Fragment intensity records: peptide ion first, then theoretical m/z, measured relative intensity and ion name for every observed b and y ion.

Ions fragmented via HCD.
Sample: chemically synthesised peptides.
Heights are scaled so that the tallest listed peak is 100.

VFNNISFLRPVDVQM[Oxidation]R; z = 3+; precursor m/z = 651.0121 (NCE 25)
247.144	14	b2+
361.187	4	b3+
475.230	5	b4+
508.769	5	y8++
546.303	2	b9++
549.281	3	y4+
565.311	6	y9++
588.314	7	b5+
638.845	13	y10++
664.308	1	y5+
675.346	1	b6+
682.361	85	y11++
738.903	20	y12++
795.925	26	y13++
815.441	1	b14++
852.946	100	y14++
860.429	5	y7+
926.480	23	y15++

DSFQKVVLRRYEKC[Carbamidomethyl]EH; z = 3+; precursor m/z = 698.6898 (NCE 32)
156.077	100	y1+
203.066	5	b2+
285.119	4	y2+
573.245	4	y4+
744.891	13	y11++
761.412	4	b12++
804.425	8	b7+
808.938	19	y12++
825.460	4	b13++
872.967	17	y13++
946.502	7	y14++
969.996	29	b15++

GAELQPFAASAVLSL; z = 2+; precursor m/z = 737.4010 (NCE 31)
129.066	33	b2+
132.102	27	y1+
219.134	100	y2+
258.108	80	b3+
332.218	18	y3+
371.193	53	b4+
499.251	34	b5+
814.409	9	b8+
885.446	13	b9+
972.479	6	b10+
975.551	21	y10+
1043.516	19	b11+
1142.584	20	b12+

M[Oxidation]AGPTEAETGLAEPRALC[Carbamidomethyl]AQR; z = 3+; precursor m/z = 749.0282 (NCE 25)
175.119	10	y1+
219.080	74	b2+
276.101	28	b3+
486.264	19	y8++
550.785	5	y9++
586.304	9	y10++
603.244	5	b6+
642.846	9	y11++
671.356	18	y12++
721.880	28	y13++
786.402	47	y14++
821.920	70	y15++
886.441	28	y16++
936.965	14	y17++
985.492	100	y18++
1014.002	86	y19++
1049.521	17	y20++

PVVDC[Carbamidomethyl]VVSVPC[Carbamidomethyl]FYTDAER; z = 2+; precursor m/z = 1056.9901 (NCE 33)
175.119	14	y1+
197.128	31	b2+
296.197	17	b3+
375.199	21	y3+
411.224	27	b4+
490.226	2	y4+
571.254	20	b5+
591.273	2	y5+
670.323	19	b6+
769.391	7	b7+
856.423	3	b8+
901.405	2	y7+
1158.488	100	y9+
1257.557	14	y10+
1344.589	32	y11+
1443.657	26	y12+
1542.726	3	y13+

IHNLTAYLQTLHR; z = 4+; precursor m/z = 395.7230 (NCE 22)
175.119	15	y1+
251.150	27	b2+
290.166	35	b5++
310.843	13	y7+++
312.178	19	y2+
327.688	14	y5++
365.193	40	b3+
384.230	70	y6++
425.262	14	y3+
465.761	72	y7++
478.277	43	b4+
501.280	100	y8++
526.310	54	y4+
551.804	7	y9++
579.325	16	b5+
650.362	13	b6+
654.368	62	y5+
767.452	29	y6+

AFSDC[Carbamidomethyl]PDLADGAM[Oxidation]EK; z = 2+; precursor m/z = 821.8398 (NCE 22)
147.113	2	y1+
219.113	14	b2+
276.155	3	y2+
306.145	8	b3+
421.172	14	b4+
423.191	8	y3+
494.228	2	y4+
531.742	5	y10++
551.249	15	y5+
581.202	41	b5+
611.758	27	y11++
666.276	21	y6+
669.271	6	y12++
678.255	1	b6+
712.787	50	y13++
737.313	29	y7+
786.321	9	y14++
793.282	4	b7+
850.398	9	y8+
906.366	13	b8+
965.424	5	y9+
977.403	10	b9+
1062.477	100	y10+
1092.430	7	b10+
1149.452	1	b11+
1220.489	3	b12+
1222.508	16	y11+
1337.535	8	y12+
1367.524	1	b13+
1424.567	10	y13+
1496.567	1	b14+

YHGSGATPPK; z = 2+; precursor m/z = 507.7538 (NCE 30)
147.113	5	y1+
244.166	30	y2+
301.130	91	b2+
341.218	83	y3+
426.222	76	y9++
442.266	6	y4+
573.242	4	b6+
674.289	24	b7+
714.378	100	y8+